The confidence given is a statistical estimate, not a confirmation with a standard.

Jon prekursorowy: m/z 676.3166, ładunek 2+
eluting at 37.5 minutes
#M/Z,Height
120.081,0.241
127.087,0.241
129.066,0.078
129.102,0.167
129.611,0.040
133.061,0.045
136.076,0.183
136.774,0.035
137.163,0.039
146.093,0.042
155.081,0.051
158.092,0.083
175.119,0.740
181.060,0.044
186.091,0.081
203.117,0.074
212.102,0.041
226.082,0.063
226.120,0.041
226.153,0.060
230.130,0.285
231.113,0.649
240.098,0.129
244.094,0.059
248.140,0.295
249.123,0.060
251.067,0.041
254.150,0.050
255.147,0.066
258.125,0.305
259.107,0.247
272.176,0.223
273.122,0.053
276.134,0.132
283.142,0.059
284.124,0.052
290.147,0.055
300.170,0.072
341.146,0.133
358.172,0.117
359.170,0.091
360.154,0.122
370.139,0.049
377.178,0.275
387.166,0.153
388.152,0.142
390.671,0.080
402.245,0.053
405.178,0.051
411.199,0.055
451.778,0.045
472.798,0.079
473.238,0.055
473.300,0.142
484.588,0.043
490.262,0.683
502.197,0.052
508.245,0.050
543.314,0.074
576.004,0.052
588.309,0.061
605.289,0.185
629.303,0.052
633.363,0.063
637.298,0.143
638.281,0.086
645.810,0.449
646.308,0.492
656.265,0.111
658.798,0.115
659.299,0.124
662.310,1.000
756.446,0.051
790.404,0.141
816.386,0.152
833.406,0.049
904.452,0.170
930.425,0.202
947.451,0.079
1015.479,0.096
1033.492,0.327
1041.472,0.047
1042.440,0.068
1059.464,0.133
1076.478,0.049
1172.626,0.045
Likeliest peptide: QFENK[+43.0058]GDLSDR (probable)
PTMs: carbamylation on K5 | Chemical formula: C55H86N18O22 | Error: +1.7 ppm | Bond coverage: 9 of 10 | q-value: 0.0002 | Protein: Apoptosis-inducing factor short isoform 1 (PTSG_07958, F2UGU0) | Taxon: Salpingoeca rosetta | Neutral mass: 1350.619 Da
Identified fragments: 175.119 = y1 | 290.147 = y2 | 377.178 = y3 | 490.262 = y4 | 605.289 = y5 | 662.310 = y6 | 833.406 = y7 | 947.451 = y8 | 276.134 = b2 | 405.178 = b3 | 158.092 = y1-NH3 | 273.122 = y2-NH3 | 359.170 = y3-H2O | 360.154 = y3-NH3 | 473.238 = y4-NH3 | 816.386 = y7-NH3 | 930.425 = y8-NH3 | 1059.464 = y9-NH3 | 258.125 = b2-H2O | 259.107 = b2-NH3 | 387.166 = b3-H2O | 388.152 = b3-NH3 | 502.197 = b4-NH3 | 248.140 = a2 | 226.082 = internal EN-H2O | 244.094 = internal EN | 120.081 = Imm-F

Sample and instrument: Digestion protease: trypsin.